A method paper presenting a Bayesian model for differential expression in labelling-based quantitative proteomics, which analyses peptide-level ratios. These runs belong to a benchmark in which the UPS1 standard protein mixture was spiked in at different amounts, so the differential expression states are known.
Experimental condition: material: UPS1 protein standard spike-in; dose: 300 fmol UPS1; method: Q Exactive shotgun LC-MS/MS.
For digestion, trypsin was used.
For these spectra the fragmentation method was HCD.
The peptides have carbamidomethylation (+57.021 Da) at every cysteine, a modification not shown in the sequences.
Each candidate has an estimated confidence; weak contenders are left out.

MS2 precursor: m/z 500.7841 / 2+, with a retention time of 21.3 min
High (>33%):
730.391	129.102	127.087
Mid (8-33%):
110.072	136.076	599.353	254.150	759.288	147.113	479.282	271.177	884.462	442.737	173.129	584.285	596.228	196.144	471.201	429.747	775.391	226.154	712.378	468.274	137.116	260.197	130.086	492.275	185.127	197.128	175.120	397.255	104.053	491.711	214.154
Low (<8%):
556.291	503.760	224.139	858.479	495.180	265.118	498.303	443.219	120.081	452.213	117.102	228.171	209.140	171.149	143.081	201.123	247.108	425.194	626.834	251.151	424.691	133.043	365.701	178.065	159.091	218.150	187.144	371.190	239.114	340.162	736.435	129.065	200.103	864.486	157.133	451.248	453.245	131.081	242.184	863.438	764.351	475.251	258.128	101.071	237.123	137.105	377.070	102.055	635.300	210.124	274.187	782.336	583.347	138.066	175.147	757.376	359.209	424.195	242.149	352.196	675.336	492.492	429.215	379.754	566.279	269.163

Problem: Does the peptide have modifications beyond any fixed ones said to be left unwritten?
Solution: Yes. Modification list: carbamylation on the N-terminus.

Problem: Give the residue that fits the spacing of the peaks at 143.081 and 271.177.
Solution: The two peaks differ by 128.096; this matches lysine (K), residue mass 128.095.

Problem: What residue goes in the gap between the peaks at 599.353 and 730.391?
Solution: Subtraction gives 131.038, which matches the residue mass of methionine (M) (131.040).

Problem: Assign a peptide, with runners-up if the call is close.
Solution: [Carbamyl]-VKMTTHLK - very strong

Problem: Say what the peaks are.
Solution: imm M = 104.053 | imm H = 110.072 | y1-H2O = 129.102 | y1-NH3 = 130.086 | b1 = 143.081 | y1 = 147.113 | y2-H2O = 242.184 | b2-NH3 = 254.150 | y2 = 260.197 | b2 = 271.177 | int(TTH) = 340.162 | int(THL) = 352.196 | y6²⁺ = 365.701 | b6²⁺ = 371.190 | y3 = 397.255 | y7²⁺ = 429.747 | int(TTHL) = 453.245 | int(MTTH) = 471.201 | prec-NH3²⁺ = 492.275 | y4 = 498.303 | y5 = 599.353 | y6-H2O = 712.378 | y6 = 730.391 | y7 = 858.479

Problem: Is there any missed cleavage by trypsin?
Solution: Yes, 1; the enzyme did not cut after K2.

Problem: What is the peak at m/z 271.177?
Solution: m/z 271.177, ion b2, the first 2 residues (VK), charge 1+.